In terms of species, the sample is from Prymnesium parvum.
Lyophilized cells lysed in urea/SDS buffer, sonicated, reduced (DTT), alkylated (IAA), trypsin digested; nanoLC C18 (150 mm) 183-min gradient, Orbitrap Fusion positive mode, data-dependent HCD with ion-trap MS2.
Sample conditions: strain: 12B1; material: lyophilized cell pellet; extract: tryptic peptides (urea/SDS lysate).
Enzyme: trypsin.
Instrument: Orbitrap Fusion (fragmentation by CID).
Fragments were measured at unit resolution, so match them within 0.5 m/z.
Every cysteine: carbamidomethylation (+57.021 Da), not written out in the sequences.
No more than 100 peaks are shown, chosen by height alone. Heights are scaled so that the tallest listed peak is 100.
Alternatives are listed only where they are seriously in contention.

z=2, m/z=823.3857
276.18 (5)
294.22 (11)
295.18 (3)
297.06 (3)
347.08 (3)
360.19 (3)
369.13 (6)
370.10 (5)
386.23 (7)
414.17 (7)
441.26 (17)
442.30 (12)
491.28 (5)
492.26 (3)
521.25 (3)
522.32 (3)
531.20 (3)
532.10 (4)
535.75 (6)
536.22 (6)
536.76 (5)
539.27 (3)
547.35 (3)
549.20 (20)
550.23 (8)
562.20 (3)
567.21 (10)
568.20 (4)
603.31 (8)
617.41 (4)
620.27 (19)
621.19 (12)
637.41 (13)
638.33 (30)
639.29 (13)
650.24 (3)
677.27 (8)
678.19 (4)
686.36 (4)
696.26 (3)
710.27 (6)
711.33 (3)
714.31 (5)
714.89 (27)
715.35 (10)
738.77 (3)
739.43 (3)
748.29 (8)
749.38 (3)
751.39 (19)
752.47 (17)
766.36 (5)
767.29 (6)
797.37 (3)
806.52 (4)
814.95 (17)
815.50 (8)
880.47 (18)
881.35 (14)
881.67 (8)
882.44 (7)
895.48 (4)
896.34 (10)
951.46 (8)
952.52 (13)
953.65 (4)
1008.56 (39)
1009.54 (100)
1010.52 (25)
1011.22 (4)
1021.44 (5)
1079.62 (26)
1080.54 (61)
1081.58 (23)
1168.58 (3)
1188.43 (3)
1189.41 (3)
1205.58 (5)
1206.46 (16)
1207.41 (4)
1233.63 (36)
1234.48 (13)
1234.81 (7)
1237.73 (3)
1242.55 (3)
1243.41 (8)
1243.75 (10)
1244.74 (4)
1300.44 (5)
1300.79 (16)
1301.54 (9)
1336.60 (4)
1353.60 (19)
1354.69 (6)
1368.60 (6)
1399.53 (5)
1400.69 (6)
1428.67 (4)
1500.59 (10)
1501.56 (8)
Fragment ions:
y_2 294.22
b_4 347.08
b_5-H2O 386.23
y_3 441.26
y_4-H2O 522.32
a_6 539.27
b_6-H2O 549.20
b_6-H2O isotope 550.23
b_6 567.21
b_6 isotope 568.20
b_7-H2O 620.27
y_5 637.41
b_7 638.33
b_7 isotope 639.29
b_8-H2O 677.27
b_8-H2O isotope 678.19
b_9-H2O 748.29
b_9-H2O isotope 749.38
y_6 751.39
b_9 766.36
y_7 880.47
b_10 895.48
y_8 951.46
y_9 1008.56
b_11 1009.54
b_11 isotope 1010.52
y_10 1079.62
b_13 1205.58
y_11 1242.55
y_13-NH3 1353.60
y_13-NH3 isotope 1354.69
Call: SMGAGYAGAENPVFFK
Conf.: 0.99
Chemical formula: C75H108N18O22S; Theoretical neutral mass: 1644.7606 Da; Explained intensity: 45%; Bonds covered: 10 of 15; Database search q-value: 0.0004; Source protein: NAD(P) transhydrogenase, mitochondrial (AB1Y20_018514, A0AB34JNV4); Position in protein: 1006-1021; Observed mass: 1644.757 Da